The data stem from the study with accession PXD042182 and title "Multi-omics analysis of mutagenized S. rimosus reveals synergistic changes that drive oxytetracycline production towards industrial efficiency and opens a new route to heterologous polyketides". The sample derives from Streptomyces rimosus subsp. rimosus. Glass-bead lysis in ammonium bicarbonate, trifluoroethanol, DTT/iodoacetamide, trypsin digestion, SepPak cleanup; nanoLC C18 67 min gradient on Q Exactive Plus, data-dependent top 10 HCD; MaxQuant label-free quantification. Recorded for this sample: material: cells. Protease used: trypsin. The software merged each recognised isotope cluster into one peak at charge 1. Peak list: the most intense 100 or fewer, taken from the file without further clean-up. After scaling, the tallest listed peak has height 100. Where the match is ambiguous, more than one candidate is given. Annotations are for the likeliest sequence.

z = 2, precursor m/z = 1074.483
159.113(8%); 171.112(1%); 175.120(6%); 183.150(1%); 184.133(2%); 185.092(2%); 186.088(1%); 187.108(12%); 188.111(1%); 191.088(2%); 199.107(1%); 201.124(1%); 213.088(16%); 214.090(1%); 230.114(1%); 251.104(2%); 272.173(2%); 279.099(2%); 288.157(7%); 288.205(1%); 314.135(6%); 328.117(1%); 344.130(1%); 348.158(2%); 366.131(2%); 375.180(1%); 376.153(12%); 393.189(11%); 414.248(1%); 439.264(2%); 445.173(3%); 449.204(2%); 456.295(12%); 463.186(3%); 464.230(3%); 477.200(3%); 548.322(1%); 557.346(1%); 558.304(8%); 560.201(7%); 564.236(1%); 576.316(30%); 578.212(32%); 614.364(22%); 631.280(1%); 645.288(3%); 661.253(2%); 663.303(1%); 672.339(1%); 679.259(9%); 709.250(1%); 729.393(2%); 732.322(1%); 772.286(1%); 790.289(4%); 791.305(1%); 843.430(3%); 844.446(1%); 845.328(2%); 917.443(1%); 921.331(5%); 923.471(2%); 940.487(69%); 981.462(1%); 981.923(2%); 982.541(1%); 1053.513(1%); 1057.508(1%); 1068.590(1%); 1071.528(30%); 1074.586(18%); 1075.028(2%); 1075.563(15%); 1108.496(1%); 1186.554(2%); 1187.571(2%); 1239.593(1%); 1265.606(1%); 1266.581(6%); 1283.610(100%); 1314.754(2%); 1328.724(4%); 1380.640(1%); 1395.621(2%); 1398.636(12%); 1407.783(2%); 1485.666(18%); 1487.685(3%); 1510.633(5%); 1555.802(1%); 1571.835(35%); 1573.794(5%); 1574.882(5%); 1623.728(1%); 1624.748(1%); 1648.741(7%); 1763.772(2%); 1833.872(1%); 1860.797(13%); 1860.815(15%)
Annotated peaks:
175.120 y1
288.205 y2
456.295 y4
557.346 y5
614.364 y6
729.393 y7
843.430 y9
940.487 y10
1071.528 y11
1186.554 y12
1283.610 y13
1398.636 y14
1485.666 y15
1648.741 y16
1763.772 y17
1860.815 y18
187.108 b2
288.157 b3
663.303 b6
439.264 y4-NH3
1053.513 y11-H2O
1265.606 y13-H2O
1266.581 y13-NH3
645.288 b6-H2O
732.322 b7-H2O
159.113 a2
171.112 TP-CO internal
185.092 PD-CO internal
199.107 TP internal
201.124 VT internal
213.088 PD internal
251.104 YS internal
279.099 DY internal
314.135 TPD internal
328.117 DPD internal
344.130 PDM internal
366.131 DYS internal
376.153 PDY internal
463.186 PDYS internal
477.200 TPDY internal
578.212 PDYSD internal
188.111 b2 isotope
214.090 PD internal isotope
Sequence: SVTPDYSDPDMPGGDGTPALR
Confidence: high, 99%
Modified residues: none; Chemical formula: C90H138N24O35S; Calculated mass: 2146.9477 Da; Matched intensity: 64%; Cleavages seen: 17 of 20; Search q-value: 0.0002; Taxon: Streptomyces rimosus; Stretches of unproven order: S1-V2, P18-A19